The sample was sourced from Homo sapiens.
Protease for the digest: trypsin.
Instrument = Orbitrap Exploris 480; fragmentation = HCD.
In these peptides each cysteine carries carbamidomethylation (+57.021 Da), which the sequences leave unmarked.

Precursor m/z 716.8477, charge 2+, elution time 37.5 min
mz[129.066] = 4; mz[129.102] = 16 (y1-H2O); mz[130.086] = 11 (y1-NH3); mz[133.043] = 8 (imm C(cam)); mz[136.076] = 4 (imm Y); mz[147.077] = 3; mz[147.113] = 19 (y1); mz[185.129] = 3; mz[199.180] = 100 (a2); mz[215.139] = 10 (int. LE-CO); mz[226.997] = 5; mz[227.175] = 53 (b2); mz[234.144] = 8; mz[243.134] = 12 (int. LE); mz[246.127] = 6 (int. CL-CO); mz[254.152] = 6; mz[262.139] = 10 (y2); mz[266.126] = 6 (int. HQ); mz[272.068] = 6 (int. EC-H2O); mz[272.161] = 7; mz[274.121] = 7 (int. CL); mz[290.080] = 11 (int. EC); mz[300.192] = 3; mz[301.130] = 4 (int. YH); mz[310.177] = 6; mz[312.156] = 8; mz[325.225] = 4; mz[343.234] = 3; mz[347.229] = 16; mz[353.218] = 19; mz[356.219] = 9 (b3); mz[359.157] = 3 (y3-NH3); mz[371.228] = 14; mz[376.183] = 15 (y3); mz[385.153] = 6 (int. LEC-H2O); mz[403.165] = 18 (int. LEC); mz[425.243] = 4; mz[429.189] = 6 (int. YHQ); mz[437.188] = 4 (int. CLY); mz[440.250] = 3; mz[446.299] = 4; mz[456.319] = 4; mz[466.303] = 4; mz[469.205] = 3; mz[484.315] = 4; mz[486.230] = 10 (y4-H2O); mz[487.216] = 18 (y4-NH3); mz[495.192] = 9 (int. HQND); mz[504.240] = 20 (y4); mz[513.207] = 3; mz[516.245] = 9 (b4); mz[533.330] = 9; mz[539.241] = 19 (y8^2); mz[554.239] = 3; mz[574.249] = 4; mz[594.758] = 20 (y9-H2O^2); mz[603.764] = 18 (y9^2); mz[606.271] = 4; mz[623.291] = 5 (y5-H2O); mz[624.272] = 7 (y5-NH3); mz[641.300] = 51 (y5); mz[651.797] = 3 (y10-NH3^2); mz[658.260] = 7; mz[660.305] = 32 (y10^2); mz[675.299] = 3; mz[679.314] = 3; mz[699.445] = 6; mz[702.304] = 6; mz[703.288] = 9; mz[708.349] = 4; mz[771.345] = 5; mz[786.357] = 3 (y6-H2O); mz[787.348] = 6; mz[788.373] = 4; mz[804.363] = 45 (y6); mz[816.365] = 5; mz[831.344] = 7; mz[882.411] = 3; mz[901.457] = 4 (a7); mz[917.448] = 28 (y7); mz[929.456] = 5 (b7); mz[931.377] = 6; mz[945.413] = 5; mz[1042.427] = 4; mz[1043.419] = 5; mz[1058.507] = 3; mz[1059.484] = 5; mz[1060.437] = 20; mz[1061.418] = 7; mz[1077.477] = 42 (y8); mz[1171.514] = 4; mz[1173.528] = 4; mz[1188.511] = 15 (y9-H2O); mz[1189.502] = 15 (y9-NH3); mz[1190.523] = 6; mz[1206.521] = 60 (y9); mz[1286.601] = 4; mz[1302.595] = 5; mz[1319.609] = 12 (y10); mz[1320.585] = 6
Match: ILECLYHQNDK, 0.99
Mods: only the fixed ones
Elemental formula: C62H97N17O20S
Theoretical neutral mass: 1431.6816 Da
Mass error: -0.6 ppm
Share of listed intensity explained: 72%
Bond coverage: 10 of 10
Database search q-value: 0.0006
Protein: Histone acetyltransferase KAT6A (KAT6A, Q92794)
Residues: 699-709
Species: Homo sapiens
Cleavage: one end was not made by the enzyme